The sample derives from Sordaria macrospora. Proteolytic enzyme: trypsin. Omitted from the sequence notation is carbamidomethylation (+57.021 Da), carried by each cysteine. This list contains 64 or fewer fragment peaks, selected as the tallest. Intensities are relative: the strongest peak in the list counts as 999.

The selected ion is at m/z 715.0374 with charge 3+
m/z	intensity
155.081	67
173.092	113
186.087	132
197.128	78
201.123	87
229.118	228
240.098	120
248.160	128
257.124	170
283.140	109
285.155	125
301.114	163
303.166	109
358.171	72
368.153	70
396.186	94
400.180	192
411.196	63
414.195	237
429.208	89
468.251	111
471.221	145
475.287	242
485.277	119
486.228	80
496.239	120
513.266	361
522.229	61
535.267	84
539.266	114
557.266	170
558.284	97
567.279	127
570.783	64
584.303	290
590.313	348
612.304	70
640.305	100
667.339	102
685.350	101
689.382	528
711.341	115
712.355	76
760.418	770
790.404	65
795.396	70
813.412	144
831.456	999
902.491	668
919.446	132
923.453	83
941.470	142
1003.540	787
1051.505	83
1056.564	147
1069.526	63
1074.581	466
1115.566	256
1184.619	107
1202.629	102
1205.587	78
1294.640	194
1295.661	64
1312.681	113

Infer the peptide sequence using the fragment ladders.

The neutral mass is 2142.090 Da for the 3+ precursor at m/z 715.0374.

We read the y series from the C-terminus, starting from water plus a proton (19.018):
y2 248.160: +229.142 = a gap (could be K + T, in either order)
y4 475.287: +227.127 = a gap (could be A + R, or L/I + N, or Q + V, in either order)
y5 590.313: +115.026 = D
y6 689.382: +99.069 = V
y7 760.418: +71.036 = A
y8 831.456: +71.038 = A
y9 902.491: +71.035 = A
y10 1003.540: +101.049 = T
y11 1074.581: +71.041 = A
y12 1202.629: +128.048 = Q
Subtracting the last y ion from MH+: 940.47 = a gap, not read here

Stepping through the b ions from the N-terminus, beginning from a proton (1.007):
b2 229.118: +228.111 = a gap (could be D + L/I, or E + V, or M + P, in either order)
b4 414.195: +185.077 = a gap (could be A + N, or G + Q, in either order)
b5 513.266: +99.071 = V
b6 584.303: +71.037 = A
b7 685.350: +101.047 = T
b8 813.412: +128.062 = Q
b9 941.470: +128.058 = Q
b10 1069.526: +128.056 = Q

Putting the steps together: (228.111 Da)(185.077 Da)VATQQQATAAAVD(227.127 Da)(229.142 Da). This is not a full sequence.

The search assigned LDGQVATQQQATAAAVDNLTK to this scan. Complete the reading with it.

228.111 Da is LD, whose residues add up to 228.111.
185.077 Da is GQ, whose residues add up to 185.080.
227.127 Da is NL, whose residues add up to 227.127.
229.142 Da is TK, whose residues add up to 229.143.
The whole peptide comes to 2142.092 Da, against 2142.090 measured.

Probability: 99%
Fragment ions:
  155.081 int(AT-H2O)
  173.092 int(AT)
  186.087 int(GQ)
  201.123 a2
  229.118 b2
  248.160 y2
  257.124 int(QQ)
  285.155 int(GQV)
  301.114 int(DGQ)
  358.171 int(TQQ)
  396.186 b4-H2O
  400.180 int(DGQV)
  414.195 b4
  429.208 int(ATQQ)
  475.287 y4
  486.228 int(TQQQ)
  496.239 b5-NH3
  513.266 b5
  567.279 b6-NH3
  584.303 b6
  590.313 y5
  667.339 b7-H2O
  685.350 b7
  689.382 y6
  760.418 y7
  795.396 b8-H2O
  813.412 b8
  831.456 y8
  902.491 y9
  923.453 b9-H2O
  941.470 b9
  1003.540 y10
  1051.505 b10-H2O
  1056.564 y11-H2O
  1069.526 b10
  1074.581 y11
  1184.619 y12-H2O
  1202.629 y12
  1294.640 b13-H2O
  1312.681 y13-H2O